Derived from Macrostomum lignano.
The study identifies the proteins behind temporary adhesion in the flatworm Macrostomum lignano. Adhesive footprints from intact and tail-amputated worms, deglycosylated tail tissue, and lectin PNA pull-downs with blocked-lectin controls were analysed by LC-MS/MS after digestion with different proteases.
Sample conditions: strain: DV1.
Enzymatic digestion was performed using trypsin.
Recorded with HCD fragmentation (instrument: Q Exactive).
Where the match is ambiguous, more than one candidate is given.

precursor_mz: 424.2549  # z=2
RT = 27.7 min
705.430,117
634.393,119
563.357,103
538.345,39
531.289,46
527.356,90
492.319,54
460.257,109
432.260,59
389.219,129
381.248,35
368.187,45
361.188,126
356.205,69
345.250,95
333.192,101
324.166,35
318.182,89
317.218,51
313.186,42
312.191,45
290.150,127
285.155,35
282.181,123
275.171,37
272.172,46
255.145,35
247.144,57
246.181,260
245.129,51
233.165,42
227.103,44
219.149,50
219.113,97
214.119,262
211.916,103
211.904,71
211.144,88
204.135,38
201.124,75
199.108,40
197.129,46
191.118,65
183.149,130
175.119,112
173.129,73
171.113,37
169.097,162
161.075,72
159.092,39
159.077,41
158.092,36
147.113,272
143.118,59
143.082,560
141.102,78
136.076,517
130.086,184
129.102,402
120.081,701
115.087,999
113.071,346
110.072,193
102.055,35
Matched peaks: a(2) (115.087), Imm-F (120.081), y(1)-18 (129.102), y(1)-17 (130.086), b(2) (143.082), y(1) (147.113), internal-AF-28 (191.118), b(3) (214.119), internal-AF (219.113), internal-FV-28 (219.149), y(2) (246.181), internal-FV (247.144), y(5)(2+) (282.181), b(4) (285.155), internal-AAF (290.150), internal-AFV (318.182), y(3) (345.250), internal-AAAF (361.188), internal-AAFV (389.219), y(4) (492.319), y(5) (563.357), y(6) (634.393), y(7) (705.430)
Candidates, best first:
  AAAAAFVVK (confidence 99%)
Modified residues: none
Formula: C40H66N10O10
Precursor mass error: -1.3 ppm
Share of listed intensity explained: 60%
Bonds covered: 7 of 8
Observed mass: 846.495 Da
Order not fixed by the main ion series: none